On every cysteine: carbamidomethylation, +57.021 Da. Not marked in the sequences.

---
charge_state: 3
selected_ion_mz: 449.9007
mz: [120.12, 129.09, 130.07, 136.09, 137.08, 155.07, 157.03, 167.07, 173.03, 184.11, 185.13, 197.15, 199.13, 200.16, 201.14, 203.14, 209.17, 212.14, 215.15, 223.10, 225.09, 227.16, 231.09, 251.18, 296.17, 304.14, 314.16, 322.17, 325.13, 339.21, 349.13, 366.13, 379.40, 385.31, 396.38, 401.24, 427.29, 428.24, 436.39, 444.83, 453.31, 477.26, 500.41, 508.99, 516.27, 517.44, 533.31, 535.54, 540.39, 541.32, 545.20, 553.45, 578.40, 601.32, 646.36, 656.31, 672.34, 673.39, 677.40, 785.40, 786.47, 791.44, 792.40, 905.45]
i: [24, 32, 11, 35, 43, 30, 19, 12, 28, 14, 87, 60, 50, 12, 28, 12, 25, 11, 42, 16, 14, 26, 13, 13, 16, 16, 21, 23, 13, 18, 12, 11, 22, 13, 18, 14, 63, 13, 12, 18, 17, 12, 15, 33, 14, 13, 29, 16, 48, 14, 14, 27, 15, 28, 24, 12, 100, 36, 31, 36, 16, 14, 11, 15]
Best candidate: ELAENNHILER[Label:13C(6)15N(4)] (near certain, 99%)
Modified residues: a heavy SILAC label on R11 | Chemical formula: C50[13C]6H92N14[15N]4O20
Labelled peaks: {"y1": 185.13, "a2": 215.15, "b2-H2O": 225.09, "b3-H2O or y2-H2O": 296.17, "y2 or b3": 314.16, "y5++": 339.21, "y3": 427.29, "y3 13C": 428.24, "y7++": 453.31, "b9-H2O++ or y8-H2O++": 508.99, "y4": 540.39, "y4 13C": 541.32, "y9++": 553.45, "y5": 677.40, "y6": 791.44, "y7": 905.45}

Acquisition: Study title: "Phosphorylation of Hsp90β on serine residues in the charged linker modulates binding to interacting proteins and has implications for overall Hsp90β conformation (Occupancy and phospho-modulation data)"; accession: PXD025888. The sample was sourced from Homo sapiens. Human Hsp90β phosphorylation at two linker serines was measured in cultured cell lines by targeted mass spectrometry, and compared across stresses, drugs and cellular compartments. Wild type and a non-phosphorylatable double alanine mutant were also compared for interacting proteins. Tandem mass spectra were obtained on Orbitrap Fusion. Fragment masses are of low resolution, good to about 0.5 m/z.